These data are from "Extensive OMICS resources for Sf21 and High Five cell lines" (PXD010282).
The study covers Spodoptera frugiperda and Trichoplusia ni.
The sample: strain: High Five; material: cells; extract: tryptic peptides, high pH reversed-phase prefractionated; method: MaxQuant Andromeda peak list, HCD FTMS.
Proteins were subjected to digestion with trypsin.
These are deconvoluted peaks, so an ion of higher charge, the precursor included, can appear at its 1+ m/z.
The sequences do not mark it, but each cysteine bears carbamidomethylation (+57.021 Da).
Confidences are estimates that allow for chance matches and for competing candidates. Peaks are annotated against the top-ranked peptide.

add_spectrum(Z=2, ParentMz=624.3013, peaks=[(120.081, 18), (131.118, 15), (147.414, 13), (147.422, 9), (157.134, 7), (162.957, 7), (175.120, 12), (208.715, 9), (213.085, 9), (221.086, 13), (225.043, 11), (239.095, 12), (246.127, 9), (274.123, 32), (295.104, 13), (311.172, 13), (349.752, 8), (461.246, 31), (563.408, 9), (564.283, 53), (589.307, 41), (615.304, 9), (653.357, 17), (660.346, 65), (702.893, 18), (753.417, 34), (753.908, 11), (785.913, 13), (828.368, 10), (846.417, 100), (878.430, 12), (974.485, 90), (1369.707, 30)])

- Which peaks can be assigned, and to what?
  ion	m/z
y_8	846.417
y_9	974.485
y_7	660.346
y_6	589.307
b_2	274.123
y_5	461.246
y_1	175.120
a_2	246.127
parent-H2O²⁺	615.304

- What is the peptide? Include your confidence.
  LCQWAQSGAAR
Posterior probability: 0.99
Not ruled out: none in contention

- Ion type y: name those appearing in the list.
  y1, y5, y6, y7, y8 and y9.

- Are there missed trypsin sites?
  None were missed.

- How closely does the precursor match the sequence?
  A theoretical m/z of 624.3011 puts the error at +0.3 ppm.

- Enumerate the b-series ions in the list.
  b2.